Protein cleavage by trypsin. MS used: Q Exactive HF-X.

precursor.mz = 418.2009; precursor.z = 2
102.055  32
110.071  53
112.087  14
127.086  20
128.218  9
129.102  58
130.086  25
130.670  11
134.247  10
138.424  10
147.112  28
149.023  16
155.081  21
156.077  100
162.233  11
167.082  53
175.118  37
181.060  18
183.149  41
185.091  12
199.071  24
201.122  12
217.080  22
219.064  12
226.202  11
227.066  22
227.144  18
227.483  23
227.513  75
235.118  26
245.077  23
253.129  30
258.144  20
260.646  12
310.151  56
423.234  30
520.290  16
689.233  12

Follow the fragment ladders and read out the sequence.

A precursor at m/z 418.2009 with charge 2+ means a neutral mass of 834.387 Da.

Reading from the C-terminal end, the y series starts at water plus a proton (19.018):
y1 156.077: +137.059 = H
y2 253.129: +97.052 = P
y3 310.151: +57.022 = G
y4 423.234: +113.083 = L/I
y5 520.290: +97.056 = P
Last y ion to MH+: 315.10 = a gap (could be E + W, in either order)

The steps fix [315.10 Da]PLGPH, where a mass stands for residues that they leave open. Each L may be isoleucine.

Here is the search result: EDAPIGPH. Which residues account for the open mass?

The gap of 315.10 is EDA, calculated 315.107.
The peptide's calculated mass is 834.387 Da.

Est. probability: 99%
Assigned peaks: 156.077 is y1, 253.129 is y2, 310.151 is y3, 423.234 is y4, 520.290 is y5, 260.646 is y5(2+), 245.077 is b2, 235.118 is y2-H2O, 227.066 is b2-H2O, 102.055 is a1, 217.080 is a2, 110.071 is imm(H)